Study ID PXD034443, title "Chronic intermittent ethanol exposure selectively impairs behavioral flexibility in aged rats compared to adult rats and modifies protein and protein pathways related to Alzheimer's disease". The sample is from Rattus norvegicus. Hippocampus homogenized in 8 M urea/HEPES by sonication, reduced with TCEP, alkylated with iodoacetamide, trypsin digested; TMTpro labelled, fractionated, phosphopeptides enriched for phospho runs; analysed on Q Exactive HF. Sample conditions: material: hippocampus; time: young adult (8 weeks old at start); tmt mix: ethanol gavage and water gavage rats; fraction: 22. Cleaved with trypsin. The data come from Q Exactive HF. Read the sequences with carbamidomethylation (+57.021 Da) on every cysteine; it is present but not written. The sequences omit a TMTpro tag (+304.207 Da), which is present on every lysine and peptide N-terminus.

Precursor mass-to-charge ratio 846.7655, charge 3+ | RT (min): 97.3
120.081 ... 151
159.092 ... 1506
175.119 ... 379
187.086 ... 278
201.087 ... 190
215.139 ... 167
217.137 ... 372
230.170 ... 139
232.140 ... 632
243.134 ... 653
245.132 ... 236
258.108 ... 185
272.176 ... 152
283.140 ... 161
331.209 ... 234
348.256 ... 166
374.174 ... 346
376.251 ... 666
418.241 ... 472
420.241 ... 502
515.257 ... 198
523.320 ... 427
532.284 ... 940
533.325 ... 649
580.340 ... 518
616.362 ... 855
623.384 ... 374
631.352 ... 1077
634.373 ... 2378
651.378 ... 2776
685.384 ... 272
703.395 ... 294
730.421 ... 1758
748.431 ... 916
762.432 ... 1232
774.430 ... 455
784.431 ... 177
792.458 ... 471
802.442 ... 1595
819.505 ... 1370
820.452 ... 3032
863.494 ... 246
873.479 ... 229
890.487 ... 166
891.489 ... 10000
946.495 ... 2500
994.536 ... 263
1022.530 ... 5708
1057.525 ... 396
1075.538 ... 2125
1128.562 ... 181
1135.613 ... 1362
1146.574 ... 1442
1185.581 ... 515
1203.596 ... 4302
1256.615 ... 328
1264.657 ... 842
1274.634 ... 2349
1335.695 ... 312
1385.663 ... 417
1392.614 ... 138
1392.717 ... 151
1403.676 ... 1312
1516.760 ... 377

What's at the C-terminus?
Arginine [R].

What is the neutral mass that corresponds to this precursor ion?
With 1.00728 as the proton mass, (m/z − 1.00728) × 3 = 2537.275 Da.

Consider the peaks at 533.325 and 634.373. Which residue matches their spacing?
A gap of 101.048 fits threonine (T), residue mass 101.048.

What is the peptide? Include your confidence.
{"DITWAMLEAGAETDVVNSVGR": "99%"}

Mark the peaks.
175.119: y1; 232.140: y2; 331.209: y3; 418.241: y4; 532.284: y5; 631.352: y6; 730.421: y7; 946.495: y9; 1075.538: y10; 1146.574: y11; 1203.596: y12; 1274.634: y13; 1403.676: y14; 1516.760: y15; 420.241: b1; 533.325: b2; 634.373: b3; 820.452: b4; 891.489: b5; 1022.530: b6; 1135.613: b7; 1264.657: b8; 1335.695: b9; 1392.717: b10; 515.257: y5-NH3; 1057.525: y10-H2O; 1128.562: y11-H2O; 1185.581: y12-H2O; 1256.615: y13-H2O; 1385.663: y14-H2O; 616.362: b3-H2O; 802.442: b4-H2O; 873.479: b5-H2O; 792.458: a4; 863.494: a5; 994.536: a6; 201.087: int(EA); 215.139: int(IT); 217.137: int(ML-CO); 243.134: int(LE); 245.132: int(ML); 258.108: int(EAG); 374.174: int(MLE); 159.092: immonium W

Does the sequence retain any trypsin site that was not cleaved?
None present.

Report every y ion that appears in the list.
y1, y2, y3, y4, y5, y6, y7, y9, y10, y11, y12, y13, y14 and y15.

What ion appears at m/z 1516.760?
Identity of m/z 1516.760: y15 - the last 15 residues (LEAGAETDVVNSVGR), charge 1+.